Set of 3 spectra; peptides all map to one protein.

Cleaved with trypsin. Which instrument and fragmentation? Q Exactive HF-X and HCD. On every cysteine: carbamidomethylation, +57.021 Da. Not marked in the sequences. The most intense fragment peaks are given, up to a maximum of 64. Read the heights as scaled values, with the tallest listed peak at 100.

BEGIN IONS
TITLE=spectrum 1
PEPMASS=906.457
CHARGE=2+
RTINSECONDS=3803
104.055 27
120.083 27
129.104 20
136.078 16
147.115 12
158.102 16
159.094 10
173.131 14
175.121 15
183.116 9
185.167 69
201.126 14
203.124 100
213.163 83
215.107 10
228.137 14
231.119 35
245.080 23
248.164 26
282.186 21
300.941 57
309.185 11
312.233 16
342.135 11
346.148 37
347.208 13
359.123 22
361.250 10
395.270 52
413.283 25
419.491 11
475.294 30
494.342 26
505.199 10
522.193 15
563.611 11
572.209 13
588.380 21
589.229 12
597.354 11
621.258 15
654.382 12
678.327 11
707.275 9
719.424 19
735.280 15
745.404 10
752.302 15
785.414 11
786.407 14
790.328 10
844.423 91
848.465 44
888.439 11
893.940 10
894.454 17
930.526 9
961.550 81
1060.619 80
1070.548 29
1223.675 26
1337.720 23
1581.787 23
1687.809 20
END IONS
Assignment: MVDENYVIEMLNITK
Reliability: high, 90%
Alternatives: none
Matched peaks: 104.055: immonium M, 129.104: y1-H2O, 136.078: immonium Y, 147.115: y1, 185.167: int(VI-CO), 203.124: a2, 213.163: int(VI), 215.107: int(VD), 228.137: int(LN), 231.119: b2, 245.080: int(DE), 248.164: y2, 346.148: b3, 359.123: int(DEN), 361.250: y3, 475.294: y4, 522.193: int(DENY), 572.209: b5-NH3, 588.380: y5, 589.229: b5, 719.424: y6, 735.280: b6-NH3, 752.302: b6, 848.465: y7, 961.550: y8, 1060.619: y9, 1223.675: y10, 1337.720: y11, 1581.787: y13

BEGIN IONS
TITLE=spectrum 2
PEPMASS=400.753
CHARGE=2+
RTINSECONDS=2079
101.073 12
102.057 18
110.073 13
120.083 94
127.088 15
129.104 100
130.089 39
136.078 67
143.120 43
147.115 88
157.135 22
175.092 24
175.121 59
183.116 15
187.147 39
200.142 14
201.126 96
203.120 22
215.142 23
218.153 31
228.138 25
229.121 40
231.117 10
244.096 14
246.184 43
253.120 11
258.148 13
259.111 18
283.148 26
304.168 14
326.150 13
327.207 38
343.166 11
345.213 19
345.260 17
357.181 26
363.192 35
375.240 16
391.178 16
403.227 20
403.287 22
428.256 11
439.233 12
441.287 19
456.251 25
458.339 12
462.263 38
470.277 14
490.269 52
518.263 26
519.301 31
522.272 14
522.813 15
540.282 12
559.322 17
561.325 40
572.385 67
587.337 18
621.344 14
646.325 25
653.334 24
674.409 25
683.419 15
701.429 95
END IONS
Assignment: VENLVVK
Reliability: very high, 99%
Alternatives: none
Matched peaks: 102.057: immonium E, 129.104: y1-H2O, 130.089: y1-NH3, 147.115: y1, 201.126: a2, 229.121: b2, 246.184: y2, 327.207: int(NLV), 343.166: b3, 357.181: int(ENL), 428.256: a4, 456.251: b4, 458.339: y4, 572.385: y5, 683.419: y6-H2O, 701.429: y6

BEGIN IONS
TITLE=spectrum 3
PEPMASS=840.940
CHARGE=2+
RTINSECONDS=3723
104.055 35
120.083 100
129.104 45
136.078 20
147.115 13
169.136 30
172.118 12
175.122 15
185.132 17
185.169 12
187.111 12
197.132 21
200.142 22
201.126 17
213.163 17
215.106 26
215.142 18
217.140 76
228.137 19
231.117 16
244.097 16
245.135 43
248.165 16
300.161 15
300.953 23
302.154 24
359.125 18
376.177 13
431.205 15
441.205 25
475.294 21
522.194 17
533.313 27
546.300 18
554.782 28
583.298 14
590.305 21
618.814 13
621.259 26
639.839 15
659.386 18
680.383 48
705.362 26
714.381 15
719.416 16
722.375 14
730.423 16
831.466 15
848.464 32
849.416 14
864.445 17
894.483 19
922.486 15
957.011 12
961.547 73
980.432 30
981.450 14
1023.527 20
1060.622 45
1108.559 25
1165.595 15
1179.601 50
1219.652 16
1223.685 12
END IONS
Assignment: VDENYVIEMLNITK
Reliability: very high, 99%
Alternatives: none
Matched peaks: 104.055: immonium M, 129.104: y1-H2O, 136.078: immonium Y, 147.115: y1, 187.111: a2, 215.106: b2, 248.165: y2, 359.125: int(DEN), 475.294: y4, 621.259: b5, 719.416: y6, 848.464: y7, 961.547: y8, 1060.622: y9, 1223.685: y10

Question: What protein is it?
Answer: ABC transporter ATP-binding protein (RAK27_09340, A0AAW9K6I4, Carnobacterium maltaromaticum).

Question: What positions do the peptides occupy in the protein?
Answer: MVDENYVIEMLNITK (1-15), VDENYVIEMLNITK (2-15), VENLVVK (262-268).

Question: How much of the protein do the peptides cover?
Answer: They cover 22 of 527 residues (4%).